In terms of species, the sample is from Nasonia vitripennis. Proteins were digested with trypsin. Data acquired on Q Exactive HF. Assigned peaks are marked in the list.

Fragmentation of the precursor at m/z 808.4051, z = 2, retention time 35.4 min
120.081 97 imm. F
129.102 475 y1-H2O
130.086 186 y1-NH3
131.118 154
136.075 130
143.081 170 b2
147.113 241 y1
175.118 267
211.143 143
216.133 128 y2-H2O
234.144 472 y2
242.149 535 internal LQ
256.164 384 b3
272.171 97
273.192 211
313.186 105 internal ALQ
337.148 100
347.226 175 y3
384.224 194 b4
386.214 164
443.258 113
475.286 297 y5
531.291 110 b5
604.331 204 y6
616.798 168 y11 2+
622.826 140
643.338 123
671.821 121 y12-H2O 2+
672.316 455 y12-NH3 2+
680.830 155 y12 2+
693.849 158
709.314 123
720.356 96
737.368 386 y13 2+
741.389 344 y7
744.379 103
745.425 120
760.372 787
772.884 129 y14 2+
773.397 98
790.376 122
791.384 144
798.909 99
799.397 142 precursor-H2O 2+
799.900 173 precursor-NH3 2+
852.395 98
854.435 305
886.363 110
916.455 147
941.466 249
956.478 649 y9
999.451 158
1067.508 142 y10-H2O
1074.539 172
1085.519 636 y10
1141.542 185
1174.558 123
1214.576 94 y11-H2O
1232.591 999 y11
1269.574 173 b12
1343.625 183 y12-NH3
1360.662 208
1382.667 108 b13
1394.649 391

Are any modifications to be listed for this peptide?
The answer is no.

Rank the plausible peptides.
AALQFESQHEGALSK, almost certain